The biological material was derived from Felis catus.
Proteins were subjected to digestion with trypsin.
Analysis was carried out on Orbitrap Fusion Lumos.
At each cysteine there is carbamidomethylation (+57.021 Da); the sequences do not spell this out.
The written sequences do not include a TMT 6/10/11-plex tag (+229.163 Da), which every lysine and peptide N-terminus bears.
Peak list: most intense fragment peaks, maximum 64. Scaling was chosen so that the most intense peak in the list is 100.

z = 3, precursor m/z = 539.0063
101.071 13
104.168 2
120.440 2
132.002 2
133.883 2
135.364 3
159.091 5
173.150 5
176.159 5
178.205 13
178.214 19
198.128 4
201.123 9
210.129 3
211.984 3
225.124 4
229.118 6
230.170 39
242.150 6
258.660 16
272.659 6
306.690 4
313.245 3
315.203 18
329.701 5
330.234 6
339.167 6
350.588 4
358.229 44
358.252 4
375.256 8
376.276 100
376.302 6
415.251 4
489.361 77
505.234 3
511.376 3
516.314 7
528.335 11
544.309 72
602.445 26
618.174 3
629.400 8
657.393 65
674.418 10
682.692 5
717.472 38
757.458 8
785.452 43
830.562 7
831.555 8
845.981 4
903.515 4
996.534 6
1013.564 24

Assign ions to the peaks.
376.28 is y1+ +K; 489.36 is y2+ +L; 602.45 is y3+ +L; 717.47 is y4+ +D; 830.56 is y5+ +I; 358.23 is b1+ +Q; 544.31 is b2+ +W; 657.39 is b3+ +L; 785.45 is b4+ +Q; 1013.56 is b6+ +ID; 996.53 is b6-NH3+; 330.23 is a1+; 516.31 is a2+; 757.46 is a4+; 201.12 is internal ID-CO; 229.12 is internal ID; 242.15 is internal LQ; 101.07 is immonium Q; 159.09 is immonium W; 230.17 is cleaved tag

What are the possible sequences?
QWLQIDLLK (99%)

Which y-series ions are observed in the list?
y1, y2, y3, y4 and y5.

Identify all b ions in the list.
b1, b2, b3, b4 and b6.

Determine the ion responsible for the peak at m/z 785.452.
The signal at m/z 785.452 is annotated b4+: the first 4 residues (QWLQ), charge 1+.